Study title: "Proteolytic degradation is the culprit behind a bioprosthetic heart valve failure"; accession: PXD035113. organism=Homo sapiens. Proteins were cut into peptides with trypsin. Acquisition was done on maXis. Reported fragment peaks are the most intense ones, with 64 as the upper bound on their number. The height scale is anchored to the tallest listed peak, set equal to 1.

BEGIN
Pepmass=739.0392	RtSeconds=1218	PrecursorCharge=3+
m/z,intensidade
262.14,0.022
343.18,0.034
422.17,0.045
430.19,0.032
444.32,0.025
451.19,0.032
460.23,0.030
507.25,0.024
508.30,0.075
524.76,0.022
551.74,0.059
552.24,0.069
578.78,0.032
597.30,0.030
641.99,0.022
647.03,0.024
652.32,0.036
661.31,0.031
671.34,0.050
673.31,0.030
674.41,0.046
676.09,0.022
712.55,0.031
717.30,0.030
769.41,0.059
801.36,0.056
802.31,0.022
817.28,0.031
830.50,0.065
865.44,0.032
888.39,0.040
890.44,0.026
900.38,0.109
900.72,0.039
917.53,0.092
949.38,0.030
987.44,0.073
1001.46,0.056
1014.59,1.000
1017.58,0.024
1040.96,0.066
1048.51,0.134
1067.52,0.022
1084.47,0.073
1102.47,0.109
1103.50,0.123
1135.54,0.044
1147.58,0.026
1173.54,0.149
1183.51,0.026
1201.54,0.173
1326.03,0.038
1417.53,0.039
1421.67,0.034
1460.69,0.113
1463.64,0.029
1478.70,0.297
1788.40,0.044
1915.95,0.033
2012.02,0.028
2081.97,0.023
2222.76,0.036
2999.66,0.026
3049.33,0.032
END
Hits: {"TTVASHTSDSDVPSGVTEVVVK": 0.90}
Modified residues: none
Formula: C93H155N25O37
Theoretical neutral mass: 2214.1016 Da
Precursor mass error: -2.6 ppm
Matched intensity: 44%
Backbone bonds with an ion: 8 of 21
Protein's organism: Homo sapiens
Peptide ends: one end was not made by the enzyme
Stretches of unproven order: T1-H6, T7-S10, G15-V16, T17-E18, V19-K22
Interpreted peaks:
444.32: y4
551.74: b11++
552.24: b11++ M+1
597.30: b6
674.41: y6
830.50: y8
917.53: y9
987.44: b10
1014.59: y10
1102.47: b11
1173.54: a12
1201.54: b12